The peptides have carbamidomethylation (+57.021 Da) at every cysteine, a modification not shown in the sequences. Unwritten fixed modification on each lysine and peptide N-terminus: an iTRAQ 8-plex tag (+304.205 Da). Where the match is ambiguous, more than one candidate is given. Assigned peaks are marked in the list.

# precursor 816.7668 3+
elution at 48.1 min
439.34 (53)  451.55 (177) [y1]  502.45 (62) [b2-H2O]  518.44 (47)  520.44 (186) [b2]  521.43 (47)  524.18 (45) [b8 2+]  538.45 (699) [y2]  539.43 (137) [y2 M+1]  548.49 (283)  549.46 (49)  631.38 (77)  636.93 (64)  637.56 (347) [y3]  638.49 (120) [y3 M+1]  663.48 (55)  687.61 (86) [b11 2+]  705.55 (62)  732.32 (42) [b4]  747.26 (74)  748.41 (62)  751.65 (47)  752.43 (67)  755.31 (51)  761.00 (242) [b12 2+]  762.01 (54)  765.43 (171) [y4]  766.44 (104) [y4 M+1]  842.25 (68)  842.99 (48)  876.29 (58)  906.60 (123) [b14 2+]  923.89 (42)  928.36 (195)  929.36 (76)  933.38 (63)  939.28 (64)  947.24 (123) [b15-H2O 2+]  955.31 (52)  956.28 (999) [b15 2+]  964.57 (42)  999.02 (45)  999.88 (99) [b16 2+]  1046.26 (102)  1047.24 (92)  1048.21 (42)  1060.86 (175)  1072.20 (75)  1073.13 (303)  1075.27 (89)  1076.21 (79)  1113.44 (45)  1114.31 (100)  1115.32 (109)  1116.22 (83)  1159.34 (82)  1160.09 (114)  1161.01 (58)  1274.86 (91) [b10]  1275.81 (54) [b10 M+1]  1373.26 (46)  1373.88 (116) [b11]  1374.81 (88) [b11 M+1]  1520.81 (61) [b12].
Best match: SQPDGSGLLDVM[Oxidation]YQVSK
Conf.: confident
Lower-ranked matches: n/a
Modifications: oxidation on M12
Molecular formula: C92[13C]14H174N26[15N]2O35S
Calculated monoisotopic mass: 2447.2827 Da
Mass error: -1.7 ppm
Intensity explained: 55%
Cleavages seen: 10 of 16
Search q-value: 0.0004
Order taken from the database: S1-Q2, P3-D4, G5-L8, L9-D10

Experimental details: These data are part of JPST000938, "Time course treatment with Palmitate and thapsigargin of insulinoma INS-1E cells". Taxon: Rattus rattus. Sample conditions: material: INS-1E insulinoma cells; strain: INS-1E. Peptides were generated by digestion with trypsin. The measurements used LTQ Orbitrap Velos as the mass spectrometer and CID for fragmentation. Fragment m/z values are accurate only to about 0.5.